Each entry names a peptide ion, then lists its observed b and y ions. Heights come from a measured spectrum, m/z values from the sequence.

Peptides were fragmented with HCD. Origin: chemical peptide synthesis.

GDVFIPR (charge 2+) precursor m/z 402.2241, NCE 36
173.0557	110	b2
175.1190	360	y1
272.1241	60	b3
272.1717	599	y2
385.2558	380	y3
532.3242	999	y4
631.3926	150	y5

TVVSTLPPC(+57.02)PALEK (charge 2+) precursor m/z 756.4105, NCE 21
147.1128	10	y1
201.1234	70	b2
276.1554	10	y2
300.1918	50	b3
387.2238	20	b4
456.2364	30	y8²⁺
488.2715	30	b5
557.3293	20	y5
601.3555	150	b6
656.3525	30	y12²⁺
814.4128	30	y7
911.4655	999	y8
1024.5496	70	y9
1125.5973	30	y10
1212.6293	60	y11
1311.6978	20	y12

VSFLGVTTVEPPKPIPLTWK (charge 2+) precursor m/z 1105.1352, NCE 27
333.1921	83	y2
504.2816	166	b5
603.3501	83	b6
644.3766	333	y5
803.9638	83	y14²⁺
854.5134	166	y7
882.0087	83	y16²⁺
939.0428	83	b18²⁺
1033.5564	166	b10
1176.7140	999	y10
1305.7566	333	y11
1404.8250	83	y12
1505.8727	83	y13
1565.8938	166	b15
1606.9203	250	y14

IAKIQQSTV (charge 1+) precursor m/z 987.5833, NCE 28
185.1284	90	b2
313.2234	480	b3
426.3075	859	b4
554.3661	909	b5
562.2831	599	y5
675.3672	270	y6
682.4246	999	b6
769.4567	569	b7
803.4622	689	y7
870.5043	669	b8

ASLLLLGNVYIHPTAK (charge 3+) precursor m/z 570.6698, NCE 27
147.1128	50	y1
159.0764	100	b2
218.1499	40	y2
272.1605	330	b3
277.1583	20	y5²⁺
319.1976	40	y3
385.2445	360	b4
415.2320	70	y7²⁺
416.2504	579	y4
464.7662	80	y8²⁺
498.3286	240	b5
521.7877	100	y9²⁺
550.2984	899	y10²⁺
553.3093	360	y5
606.8404	999	y11²⁺
611.4127	50	b6
663.3824	959	y12²⁺
666.3933	340	y6
719.9245	460	y13²⁺
776.4665	90	y14²⁺
819.9825	30	y15²⁺
829.4567	829	y7
928.5251	170	y8
1042.5680	60	y9
1099.5895	360	y10
1212.6736	100	y11
1325.7576	20	y12

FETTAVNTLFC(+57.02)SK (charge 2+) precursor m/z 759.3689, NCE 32
147.1128	60	y1
234.1448	200	y2
277.1183	999	b2
378.1660	180	b3
394.1755	569	y3
479.2137	20	b4
541.2439	589	y4
550.2507	60	b5
621.3134	20	y11²⁺
649.3192	20	b6
654.3279	220	y5
755.3756	220	y6
869.4186	549	y7
968.4870	410	y8
1039.5240	300	y9
1140.5718	190	y10
1241.6195	280	y11
1370.6620	20	y12

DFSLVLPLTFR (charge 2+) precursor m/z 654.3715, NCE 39
175.1190	270	y1
263.1026	619	b2
317.1896	20	y5²⁺
322.1874	30	y2
350.1347	300	b3
423.2350	30	y3
463.2187	20	b4
633.3719	679	y5
746.4559	629	y6
845.5244	999	y7
958.6084	150	y8
1045.6405	190	y9

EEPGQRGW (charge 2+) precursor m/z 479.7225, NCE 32
205.0972	80	y1
259.0925	70	b2
262.1186	30	y2
350.6799	999	y6²⁺
418.2197	50	y3
546.2783	60	y4
603.2997	450	y5
700.3525	639	y6

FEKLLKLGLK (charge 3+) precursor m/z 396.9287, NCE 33
147.1128	989	y1
215.6548	50	y4²⁺
260.1969	290	y2
277.1183	280	b2
279.7023	50	y5²⁺
317.2183	989	y3
336.2444	30	y6²⁺
380.2418	20	b6²⁺
392.7864	80	y7²⁺
405.2133	140	b3
430.3024	999	y4
436.7838	30	b7²⁺
456.8339	210	y8²⁺
465.2946	20	b8²⁺
518.2973	370	b4
521.3552	90	y9²⁺
558.3973	390	y5
631.3813	110	b5
671.4814	360	y6
759.4763	20	b6
784.5655	400	y7
929.5818	10	b8